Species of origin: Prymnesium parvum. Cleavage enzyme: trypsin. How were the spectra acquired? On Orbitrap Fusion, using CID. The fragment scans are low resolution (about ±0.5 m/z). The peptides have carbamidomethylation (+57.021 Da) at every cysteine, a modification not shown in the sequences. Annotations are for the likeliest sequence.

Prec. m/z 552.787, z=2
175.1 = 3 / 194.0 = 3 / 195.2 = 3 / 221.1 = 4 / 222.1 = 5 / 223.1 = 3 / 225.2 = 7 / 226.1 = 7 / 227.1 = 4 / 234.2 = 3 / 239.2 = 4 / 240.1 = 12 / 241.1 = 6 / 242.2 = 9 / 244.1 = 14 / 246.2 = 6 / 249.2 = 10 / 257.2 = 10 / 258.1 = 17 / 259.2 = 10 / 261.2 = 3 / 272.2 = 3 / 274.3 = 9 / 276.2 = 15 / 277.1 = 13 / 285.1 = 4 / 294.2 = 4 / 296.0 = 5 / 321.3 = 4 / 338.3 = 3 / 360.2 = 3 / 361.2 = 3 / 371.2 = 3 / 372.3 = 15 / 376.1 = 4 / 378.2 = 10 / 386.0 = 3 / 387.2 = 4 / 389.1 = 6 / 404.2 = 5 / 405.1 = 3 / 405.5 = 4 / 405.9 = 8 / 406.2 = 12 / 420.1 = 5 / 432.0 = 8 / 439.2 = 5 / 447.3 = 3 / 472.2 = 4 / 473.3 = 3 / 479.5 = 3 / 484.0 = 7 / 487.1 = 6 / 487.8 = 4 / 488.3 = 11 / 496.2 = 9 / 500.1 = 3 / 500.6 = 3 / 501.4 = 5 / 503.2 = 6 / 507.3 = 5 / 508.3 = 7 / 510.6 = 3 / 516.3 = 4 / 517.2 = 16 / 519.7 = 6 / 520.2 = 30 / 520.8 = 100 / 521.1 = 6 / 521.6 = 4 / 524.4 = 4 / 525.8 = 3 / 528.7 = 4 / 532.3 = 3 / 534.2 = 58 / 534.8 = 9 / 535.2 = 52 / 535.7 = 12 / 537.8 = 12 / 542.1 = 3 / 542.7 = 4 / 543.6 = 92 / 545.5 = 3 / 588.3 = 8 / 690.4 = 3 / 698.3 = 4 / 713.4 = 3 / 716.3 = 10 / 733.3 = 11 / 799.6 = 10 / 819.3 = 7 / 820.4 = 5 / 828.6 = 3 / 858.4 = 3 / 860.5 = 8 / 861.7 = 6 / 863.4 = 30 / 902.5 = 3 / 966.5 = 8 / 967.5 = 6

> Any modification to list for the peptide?
Yes. Mods: oxidation on M3.

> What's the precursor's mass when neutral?
Computed: 1103.559 Da. Method: (m/z − 1.00728) × 2.

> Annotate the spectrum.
{"b2-17": 225.2, "y2-18": 226.1, "b2": 242.2, "y2": 244.1, "a3": 361.2, "b3-18": 371.2, "y3": 372.3, "b3": 389.1, "y8^2+": 496.2, "y4": 501.4, "b4": 517.2, "parent-18^2+": 543.6, "y5": 588.3, "y6-18": 698.3, "y6": 716.3, "b6": 733.3, "y7": 863.4}

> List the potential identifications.
LQM[Oxidation]QSEKPK
Certainty: 99%

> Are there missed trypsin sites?
The peptide contains none.

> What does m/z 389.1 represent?
m/z: 389.1 | Ion: b3 | Description: the first 3 residues (LQM), charge 1+

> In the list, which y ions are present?
y2, y3, y4, y5, y6, y7 and y8.